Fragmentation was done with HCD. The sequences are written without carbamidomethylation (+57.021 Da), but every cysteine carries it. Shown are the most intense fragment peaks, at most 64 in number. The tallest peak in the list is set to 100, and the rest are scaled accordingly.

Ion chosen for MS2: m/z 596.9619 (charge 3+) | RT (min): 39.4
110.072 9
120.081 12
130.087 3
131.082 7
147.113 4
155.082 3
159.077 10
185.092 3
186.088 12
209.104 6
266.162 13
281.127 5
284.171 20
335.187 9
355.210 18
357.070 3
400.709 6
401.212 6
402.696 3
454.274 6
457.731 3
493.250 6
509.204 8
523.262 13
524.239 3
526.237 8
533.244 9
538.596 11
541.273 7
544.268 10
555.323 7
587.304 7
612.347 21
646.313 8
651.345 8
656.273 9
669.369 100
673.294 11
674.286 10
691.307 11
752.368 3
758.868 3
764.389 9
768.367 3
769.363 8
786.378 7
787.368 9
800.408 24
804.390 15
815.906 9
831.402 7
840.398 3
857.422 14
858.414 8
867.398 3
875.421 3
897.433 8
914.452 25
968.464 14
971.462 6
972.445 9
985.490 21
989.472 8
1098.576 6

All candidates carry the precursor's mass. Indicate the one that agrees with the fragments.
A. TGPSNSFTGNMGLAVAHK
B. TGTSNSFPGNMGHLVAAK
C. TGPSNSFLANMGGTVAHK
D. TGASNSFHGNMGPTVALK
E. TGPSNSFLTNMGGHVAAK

Answer: C (TGPSNSFLANMGGTVAHK). Matches (b and y ions) = 8 for A, 4 for B, 21 for C, 3 for D and 9 for E.

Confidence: confident
Annotated peaks: 110.072: H immonium, 120.081: F immonium, 130.087: y(1)-NH3, 131.082: a(2), 147.113: y(1), 155.082: internal GP, 159.077: b(2), 185.092: internal PS, 186.088: internal AN, 209.104: internal AH, 266.162: y(2)-H2O, 284.171: y(2), 335.187: y(7)^2+, 355.210: y(3), 400.709: y(8)^2+, 454.274: y(4), 457.731: y(9)^2+, 493.250: y(10)^2+, 541.273: y(11)-NH3^2+, 555.323: y(5), 612.347: y(6), 669.369: y(7), 673.294: b(7)-H2O, 674.286: b(7)-NH3, 691.307: b(7), 758.868: y(15)-NH3^2+, 786.378: b(8)-H2O, 787.368: b(8)-NH3, 800.408: y(8), 804.390: b(8), 815.906: y(16)^2+, 857.422: b(9)-H2O, 875.421: b(9), 897.433: y(9)-NH3, 914.452: y(9), 968.464: y(10)-NH3, 971.462: b(10)-H2O, 972.445: b(10)-NH3, 985.490: y(10), 989.472: b(10), 1098.576: y(11)